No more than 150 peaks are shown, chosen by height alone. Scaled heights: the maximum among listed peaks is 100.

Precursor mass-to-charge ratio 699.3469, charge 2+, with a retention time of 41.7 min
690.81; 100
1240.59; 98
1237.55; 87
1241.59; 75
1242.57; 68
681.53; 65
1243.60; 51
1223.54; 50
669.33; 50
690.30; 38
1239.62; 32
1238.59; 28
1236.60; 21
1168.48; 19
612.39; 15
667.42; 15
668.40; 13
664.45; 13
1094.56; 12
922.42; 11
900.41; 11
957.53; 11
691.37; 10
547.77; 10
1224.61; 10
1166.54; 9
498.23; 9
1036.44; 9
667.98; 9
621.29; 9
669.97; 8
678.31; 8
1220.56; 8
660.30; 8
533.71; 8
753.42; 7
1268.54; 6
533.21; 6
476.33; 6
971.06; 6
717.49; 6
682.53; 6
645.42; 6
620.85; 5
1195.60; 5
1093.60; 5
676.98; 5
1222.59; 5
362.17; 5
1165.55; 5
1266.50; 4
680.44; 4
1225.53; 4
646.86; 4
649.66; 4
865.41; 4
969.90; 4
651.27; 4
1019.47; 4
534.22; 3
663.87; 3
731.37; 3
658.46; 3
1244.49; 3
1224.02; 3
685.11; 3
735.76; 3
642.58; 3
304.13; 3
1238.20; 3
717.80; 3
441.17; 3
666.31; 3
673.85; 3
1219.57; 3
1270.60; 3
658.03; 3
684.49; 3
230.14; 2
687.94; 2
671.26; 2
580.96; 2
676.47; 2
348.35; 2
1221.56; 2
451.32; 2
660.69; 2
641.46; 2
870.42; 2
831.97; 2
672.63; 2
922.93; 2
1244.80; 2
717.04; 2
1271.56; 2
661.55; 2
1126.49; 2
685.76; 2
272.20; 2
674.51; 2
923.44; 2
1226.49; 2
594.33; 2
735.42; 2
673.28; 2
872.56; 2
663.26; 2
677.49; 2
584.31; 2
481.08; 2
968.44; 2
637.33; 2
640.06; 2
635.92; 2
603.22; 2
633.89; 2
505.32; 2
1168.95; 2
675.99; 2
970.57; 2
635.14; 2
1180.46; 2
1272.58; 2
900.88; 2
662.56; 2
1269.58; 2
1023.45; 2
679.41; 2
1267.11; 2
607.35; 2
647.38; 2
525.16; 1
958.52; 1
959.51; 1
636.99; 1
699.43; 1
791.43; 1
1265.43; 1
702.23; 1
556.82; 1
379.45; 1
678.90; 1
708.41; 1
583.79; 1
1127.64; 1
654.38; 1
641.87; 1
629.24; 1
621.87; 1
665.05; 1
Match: [+304.2071]-GNGYGFGHER [99%]
Modifications: a TMTpro tag on the N-terminus
Formula: C55[13C]7H89N17[15N]2O18
Calculated monoisotopic mass: 1396.6809 Da
Precursor mass error: -1.1 ppm
Share of listed intensity explained: 22%
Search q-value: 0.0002
Measured neutral mass: 1396.679 Da
Order taken from the database: Y4-G5
Fragment annotation: y2 (304.13), b1 (362.17), y3 (441.17), b2 (476.33), y4 (498.23), b3 (533.21), b8++ (547.77), b9++ (612.39), b4-H2O (678.31), parent-H2O++ (690.81), b5 (753.42), y7 (865.41), b6 (900.41), y8 (922.42), b7 (957.53), b7 M+1 (958.52), y9-NH3 (1019.47), y9 (1036.44), b8 (1094.56), a9 (1195.60), b9 (1223.54)

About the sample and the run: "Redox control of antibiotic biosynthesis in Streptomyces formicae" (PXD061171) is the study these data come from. The sample under study is from Streptomyces formicae. Experimental condition: material: whole-cell biomass; medium: SFM agar; time: 5 days growth. Digestion protease: trypsin. Fragment spectra were generated by CID and measured on Orbitrap Eclipse. MS2 resolution: low (0.5 m/z tolerance).